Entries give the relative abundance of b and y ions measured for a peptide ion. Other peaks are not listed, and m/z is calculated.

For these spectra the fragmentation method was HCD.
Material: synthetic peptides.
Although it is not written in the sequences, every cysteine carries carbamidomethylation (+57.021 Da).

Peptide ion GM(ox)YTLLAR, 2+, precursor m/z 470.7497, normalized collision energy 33
[175.119]=39 [y1]
[205.064]=30 [b2]
[246.156]=10 [y2]
[359.240]=17 [y3]
[368.127]=2 [b3]
[472.324]=25 [y4]
[573.372]=50 [y5]
[736.435]=100 [y6]

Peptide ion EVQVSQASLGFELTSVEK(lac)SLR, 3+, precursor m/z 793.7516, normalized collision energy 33
[175.119]=8 [y1]
[229.118]=53 [b2]
[357.177]=32 [b3]
[456.245]=30 [b4]
[496.275]=100 [y8++]
[543.277]=47 [b5]
[829.405]=20 [b8]
[942.489]=3 [b9]
[991.542]=8 [y8]
[999.511]=3 [b10]
[1275.622]=57 [b12]

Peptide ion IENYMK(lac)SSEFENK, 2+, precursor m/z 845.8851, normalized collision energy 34
[147.113]=64 [y1]
[243.134]=66 [b2]
[261.156]=49 [y2]
[357.177]=90 [b3]
[390.198]=14 [y3]
[520.240]=27 [b4]
[537.267]=39 [y4]
[753.341]=24 [y6]
[840.373]=100 [y7]
[1040.490]=77 [y8]
[1171.530]=47 [y9]
[1334.593]=24 [y10]
[1448.636]=22 [y11]

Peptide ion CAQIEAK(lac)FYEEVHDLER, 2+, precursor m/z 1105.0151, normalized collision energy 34
[175.119]=36 [y1]
[304.162]=9 [y2]
[417.246]=40 [y3]
[532.273]=21 [y4]
[656.798]=4 [b10++]
[669.331]=41 [y5]
[768.400]=24 [y6]
[768.870]=5 [y11++]
[897.442]=27 [y7]
[1026.485]=28 [y8]
[1189.548]=69 [y9]
[1336.617]=100 [y10]
[1536.733]=55 [y11]
[1607.770]=62 [y12]
[1736.813]=46 [y13]
[1849.897]=20 [y14]